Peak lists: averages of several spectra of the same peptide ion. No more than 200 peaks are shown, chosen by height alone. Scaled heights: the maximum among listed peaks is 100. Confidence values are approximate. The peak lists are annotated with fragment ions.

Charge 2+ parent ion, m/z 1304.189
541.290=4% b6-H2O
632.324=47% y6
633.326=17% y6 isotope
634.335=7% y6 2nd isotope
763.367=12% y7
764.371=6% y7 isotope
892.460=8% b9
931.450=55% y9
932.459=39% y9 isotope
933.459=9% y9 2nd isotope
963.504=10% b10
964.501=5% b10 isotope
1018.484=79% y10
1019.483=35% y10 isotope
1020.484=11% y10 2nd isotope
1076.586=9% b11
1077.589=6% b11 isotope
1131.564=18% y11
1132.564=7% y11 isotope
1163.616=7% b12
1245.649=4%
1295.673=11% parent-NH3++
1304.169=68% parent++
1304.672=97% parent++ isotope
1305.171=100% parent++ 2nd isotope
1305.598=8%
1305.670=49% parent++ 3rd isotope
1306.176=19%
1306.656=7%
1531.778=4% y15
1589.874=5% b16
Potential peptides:
* STLGLSYGLAISEALISPAMPSTTAR - very likely, 90%
Backbone bonds with an ion: 9 of 25

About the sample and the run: This one is from Zea mays. Fragmentation method: CID.